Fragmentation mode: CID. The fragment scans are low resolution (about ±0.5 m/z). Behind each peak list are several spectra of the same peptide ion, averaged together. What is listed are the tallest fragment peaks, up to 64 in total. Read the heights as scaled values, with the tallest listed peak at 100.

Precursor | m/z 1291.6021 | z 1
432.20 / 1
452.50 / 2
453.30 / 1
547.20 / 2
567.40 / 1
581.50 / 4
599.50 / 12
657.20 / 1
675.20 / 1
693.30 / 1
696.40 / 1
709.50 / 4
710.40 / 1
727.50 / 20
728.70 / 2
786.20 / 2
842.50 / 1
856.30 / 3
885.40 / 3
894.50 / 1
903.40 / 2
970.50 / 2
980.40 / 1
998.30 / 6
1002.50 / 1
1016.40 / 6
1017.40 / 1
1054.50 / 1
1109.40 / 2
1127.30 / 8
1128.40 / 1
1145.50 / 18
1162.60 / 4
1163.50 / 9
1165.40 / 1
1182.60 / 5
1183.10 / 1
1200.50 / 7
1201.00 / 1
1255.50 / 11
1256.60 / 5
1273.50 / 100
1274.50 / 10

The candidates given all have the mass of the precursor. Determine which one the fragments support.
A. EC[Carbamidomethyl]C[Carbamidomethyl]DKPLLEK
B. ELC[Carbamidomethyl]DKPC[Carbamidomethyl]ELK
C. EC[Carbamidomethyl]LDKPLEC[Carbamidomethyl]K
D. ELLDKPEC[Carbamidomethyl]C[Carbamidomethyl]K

Best fit: A

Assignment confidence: 99%
Annotation:
- 547.20: b4-H2O
- 599.50: y5
- 727.50: y6
- 885.40: b7-H2O
- 1145.50: b9
- 1162.60: y9
- 1273.50: precursor-H2O